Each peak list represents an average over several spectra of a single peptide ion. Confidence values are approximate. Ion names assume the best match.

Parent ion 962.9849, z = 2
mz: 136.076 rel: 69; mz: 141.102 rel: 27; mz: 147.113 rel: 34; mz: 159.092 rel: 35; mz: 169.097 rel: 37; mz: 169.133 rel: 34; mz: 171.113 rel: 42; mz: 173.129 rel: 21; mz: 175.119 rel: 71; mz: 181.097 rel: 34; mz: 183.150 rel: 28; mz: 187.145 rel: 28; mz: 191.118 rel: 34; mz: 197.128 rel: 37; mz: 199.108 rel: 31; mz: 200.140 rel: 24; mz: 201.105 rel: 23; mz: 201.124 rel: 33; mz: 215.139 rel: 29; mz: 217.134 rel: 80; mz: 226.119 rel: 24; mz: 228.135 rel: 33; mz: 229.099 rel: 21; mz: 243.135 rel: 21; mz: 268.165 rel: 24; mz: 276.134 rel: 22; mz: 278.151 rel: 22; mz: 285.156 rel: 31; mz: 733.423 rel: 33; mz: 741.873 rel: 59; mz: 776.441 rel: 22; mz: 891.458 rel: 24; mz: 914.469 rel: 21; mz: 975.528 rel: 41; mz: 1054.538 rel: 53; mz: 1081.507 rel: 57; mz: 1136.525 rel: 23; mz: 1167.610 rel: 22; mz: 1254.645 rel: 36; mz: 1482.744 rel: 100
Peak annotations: y1+ at 175.119, y7+ at 776.441, y8+ at 891.458, y9+ at 1054.538, y10+ at 1167.610, y11+ at 1254.645, y13+ at 1482.744, y13++ at 741.873, y16++ at 914.469, b2+ at 199.108, b2-H2O+ at 181.097, b3-H2O+ at 278.151, a2+ at 171.113, a3+ at 268.165, int(SI-CO) at 173.129, int(NI-CO) at 200.140, int(PM-CO) at 201.105, int(SI) at 201.124, int(NI) at 228.135, int(PM) at 229.099, int(AFG) at 276.134, imm Y at 136.076
Possible sequences:
1. PTPFPMSIYDNIAFGVR, probability 99%
Modifications: none
Theoretical neutral mass: 1923.9553 Da
Share of listed intensity explained: 56%
Bonds covered: 9 of 16

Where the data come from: Organism(s): Escherichia coli. These are HCD spectra.